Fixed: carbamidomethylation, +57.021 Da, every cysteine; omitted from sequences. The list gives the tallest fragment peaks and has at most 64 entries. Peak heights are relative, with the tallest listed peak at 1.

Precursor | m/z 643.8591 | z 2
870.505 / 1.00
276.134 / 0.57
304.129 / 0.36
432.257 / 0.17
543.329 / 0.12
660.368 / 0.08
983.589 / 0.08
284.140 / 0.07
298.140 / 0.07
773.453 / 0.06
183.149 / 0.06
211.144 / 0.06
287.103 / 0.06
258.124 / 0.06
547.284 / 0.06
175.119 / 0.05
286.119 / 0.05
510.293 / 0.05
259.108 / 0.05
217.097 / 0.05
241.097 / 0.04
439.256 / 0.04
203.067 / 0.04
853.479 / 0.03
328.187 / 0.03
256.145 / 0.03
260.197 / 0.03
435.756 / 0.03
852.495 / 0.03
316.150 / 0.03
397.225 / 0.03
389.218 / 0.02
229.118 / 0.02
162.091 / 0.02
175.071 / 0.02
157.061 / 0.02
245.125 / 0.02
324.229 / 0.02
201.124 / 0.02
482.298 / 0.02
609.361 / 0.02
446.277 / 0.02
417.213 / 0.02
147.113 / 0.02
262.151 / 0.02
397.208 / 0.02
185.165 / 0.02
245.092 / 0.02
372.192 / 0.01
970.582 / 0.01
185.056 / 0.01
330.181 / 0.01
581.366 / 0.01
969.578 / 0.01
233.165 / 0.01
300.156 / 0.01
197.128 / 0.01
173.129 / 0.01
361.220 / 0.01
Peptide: [+42.0106]-NFLPLLDAVSR, 99%
Share of listed intensity explained: 78% | Backbone bonds with an ion: 10 of 10 | Source protein: Cholesterol side-chain cleavage enzyme, mitochondrial (CYP11A1, P05108) | Species: Homo sapiens | Neutral mass: 1285.704 Da | Order not shown by the fragments: none
Fragment assignments: 175.119 = y1 | 262.151 = y2 | 361.220 = y3 | 432.257 = y4 | 547.284 = y5 | 660.368 = y6 | 773.453 = y7 | 870.505 = y8 | 435.756 = y8++ | 983.589 = y9 | 157.061 = b1 | 304.129 = b2 | 417.213 = b3 | 245.125 = y2-NH3 | 852.495 = y8-H2O | 853.479 = y8-NH3 | 286.119 = b2-H2O | 287.103 = b2-NH3 | 276.134 = a2 | 389.218 = a3 | 183.149 = int LP-CO | 201.124 = int LD-CO | 211.144 = int LP | 229.118 = int LD | 300.156 = int LDA | 324.229 = int LPL | 439.256 = int PLLD | 510.293 = int PLLDA | 609.361 = int PLLDAV

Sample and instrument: The sample originates from Homo sapiens. Protease: trypsin. The fragmentation method was HCD.